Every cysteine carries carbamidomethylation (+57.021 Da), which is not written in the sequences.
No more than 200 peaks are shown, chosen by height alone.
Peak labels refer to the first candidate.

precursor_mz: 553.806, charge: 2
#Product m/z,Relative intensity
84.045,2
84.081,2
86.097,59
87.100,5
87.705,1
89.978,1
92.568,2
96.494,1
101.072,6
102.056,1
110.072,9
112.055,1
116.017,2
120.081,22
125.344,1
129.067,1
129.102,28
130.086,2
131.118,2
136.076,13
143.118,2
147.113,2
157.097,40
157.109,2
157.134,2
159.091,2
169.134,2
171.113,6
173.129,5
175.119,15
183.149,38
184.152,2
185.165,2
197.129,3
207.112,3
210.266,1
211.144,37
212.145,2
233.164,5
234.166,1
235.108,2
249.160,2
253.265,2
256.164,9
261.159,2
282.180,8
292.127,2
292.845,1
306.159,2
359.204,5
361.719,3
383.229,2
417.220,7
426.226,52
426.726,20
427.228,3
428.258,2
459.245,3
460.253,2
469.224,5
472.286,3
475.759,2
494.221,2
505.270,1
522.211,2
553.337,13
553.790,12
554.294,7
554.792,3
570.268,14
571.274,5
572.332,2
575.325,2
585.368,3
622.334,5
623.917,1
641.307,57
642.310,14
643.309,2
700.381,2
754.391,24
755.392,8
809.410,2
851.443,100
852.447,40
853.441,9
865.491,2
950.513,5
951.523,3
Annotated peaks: 86.10 immonium L/I | 87.10 immonium L/I M+1 | 129.10 a2+ | 136.08 immonium Y | 157.10 b2+ | 157.11 y1-H2O+ | 169.13 int VP-CO | 175.12 y1+ | 183.15 int PL-CO | 184.15 int PL-CO M+1 | 197.13 int VP | 211.14 int PL | 256.16 b3+ | 282.18 int PLA | 306.16 y2+ | 383.23 int PLAT | 417.22 y7-H2O++ | 426.23 y7++ | 426.73 y7++ M+1 | 427.23 y7++ M+2 | 469.22 y3+ | 475.76 y8++ | 570.27 y4+ | 571.27 y4+ M+1 | 641.31 y5+ | 642.31 y5+ M+1 | 643.31 y5+ M+2 | 754.39 y6+ | 755.39 y6+ M+1 | 851.44 y7+ | 852.45 y7+ M+1 | 950.51 y8+ | 951.52 y8+ M+1
Interpretation: GVVPLATYMR [near certain]
Formula: C50H83N13O13S
Calculated monoisotopic mass: 1105.5954 Da
Intensity explained: 77%
Cleavages seen: 8 of 9
Neutral mass: 1105.597 Da
Stretches of unproven order: G1-V2

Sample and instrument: The sample was prepared from Homo sapiens. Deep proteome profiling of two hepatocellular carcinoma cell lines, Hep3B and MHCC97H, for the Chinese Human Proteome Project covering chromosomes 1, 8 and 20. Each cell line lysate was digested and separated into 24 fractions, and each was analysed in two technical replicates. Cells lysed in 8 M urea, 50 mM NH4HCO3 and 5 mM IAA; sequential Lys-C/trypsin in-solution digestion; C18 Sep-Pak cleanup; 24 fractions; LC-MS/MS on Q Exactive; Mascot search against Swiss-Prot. Sample details: run type: fraction series; strain: Hep3B; material: cells; health: hepatocellular carcinoma; method: Q Exactive, data-dependent LC-MS/MS; fraction: fraction 12. Peptide fragmentation: HCD.